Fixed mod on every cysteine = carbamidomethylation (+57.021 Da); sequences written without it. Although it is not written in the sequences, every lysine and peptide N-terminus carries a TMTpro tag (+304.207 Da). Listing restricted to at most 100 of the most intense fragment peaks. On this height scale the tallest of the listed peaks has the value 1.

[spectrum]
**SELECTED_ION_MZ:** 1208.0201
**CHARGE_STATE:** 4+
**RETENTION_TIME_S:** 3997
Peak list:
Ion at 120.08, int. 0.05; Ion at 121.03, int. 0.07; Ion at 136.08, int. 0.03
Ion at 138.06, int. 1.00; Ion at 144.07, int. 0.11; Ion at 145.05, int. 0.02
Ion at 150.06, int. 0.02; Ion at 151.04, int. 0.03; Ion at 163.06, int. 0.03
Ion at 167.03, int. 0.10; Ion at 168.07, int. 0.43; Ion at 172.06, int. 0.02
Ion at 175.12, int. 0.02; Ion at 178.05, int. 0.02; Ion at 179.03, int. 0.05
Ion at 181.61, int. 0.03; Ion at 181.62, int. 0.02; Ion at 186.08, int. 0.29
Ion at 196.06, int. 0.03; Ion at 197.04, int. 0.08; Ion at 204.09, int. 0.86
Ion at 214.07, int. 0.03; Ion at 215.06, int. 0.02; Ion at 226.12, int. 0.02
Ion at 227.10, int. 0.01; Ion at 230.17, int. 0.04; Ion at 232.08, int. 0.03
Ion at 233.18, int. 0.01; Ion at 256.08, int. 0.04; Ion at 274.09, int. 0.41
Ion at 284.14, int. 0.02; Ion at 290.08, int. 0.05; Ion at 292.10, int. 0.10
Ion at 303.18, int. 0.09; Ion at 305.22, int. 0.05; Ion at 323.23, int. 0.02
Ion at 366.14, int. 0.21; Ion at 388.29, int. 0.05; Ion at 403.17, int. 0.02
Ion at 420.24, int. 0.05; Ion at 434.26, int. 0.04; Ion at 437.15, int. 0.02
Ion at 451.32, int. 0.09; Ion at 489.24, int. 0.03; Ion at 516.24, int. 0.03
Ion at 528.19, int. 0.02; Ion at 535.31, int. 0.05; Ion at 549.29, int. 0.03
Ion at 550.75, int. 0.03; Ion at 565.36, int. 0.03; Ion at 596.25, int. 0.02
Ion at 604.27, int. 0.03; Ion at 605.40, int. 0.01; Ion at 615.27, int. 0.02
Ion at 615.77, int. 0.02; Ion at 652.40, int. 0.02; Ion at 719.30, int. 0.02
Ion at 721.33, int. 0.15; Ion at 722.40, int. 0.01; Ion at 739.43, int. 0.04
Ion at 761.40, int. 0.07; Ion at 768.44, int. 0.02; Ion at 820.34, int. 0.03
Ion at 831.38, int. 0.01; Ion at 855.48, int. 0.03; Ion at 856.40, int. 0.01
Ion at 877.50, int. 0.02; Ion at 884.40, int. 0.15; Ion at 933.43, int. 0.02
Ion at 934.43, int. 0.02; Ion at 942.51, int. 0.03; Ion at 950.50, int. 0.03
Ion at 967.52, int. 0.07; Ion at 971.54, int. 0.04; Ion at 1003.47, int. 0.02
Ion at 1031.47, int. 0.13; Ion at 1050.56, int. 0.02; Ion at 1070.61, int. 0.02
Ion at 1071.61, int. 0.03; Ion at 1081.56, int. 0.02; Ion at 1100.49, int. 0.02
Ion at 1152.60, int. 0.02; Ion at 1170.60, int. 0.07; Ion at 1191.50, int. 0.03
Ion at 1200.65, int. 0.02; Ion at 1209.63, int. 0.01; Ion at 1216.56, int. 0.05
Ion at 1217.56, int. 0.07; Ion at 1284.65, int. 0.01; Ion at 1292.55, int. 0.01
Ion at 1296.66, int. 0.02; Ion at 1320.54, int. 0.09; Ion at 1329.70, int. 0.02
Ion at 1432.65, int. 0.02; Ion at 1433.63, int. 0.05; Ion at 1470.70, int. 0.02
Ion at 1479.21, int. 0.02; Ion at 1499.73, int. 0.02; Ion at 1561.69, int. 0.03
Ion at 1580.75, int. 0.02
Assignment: no reliable match
Neutral mass: 4828.051 Da

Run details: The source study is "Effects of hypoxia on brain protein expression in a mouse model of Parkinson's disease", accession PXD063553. Sample from Mus musculus. Peptides were produced with trypsin as the protease. Fragmentation: HCD.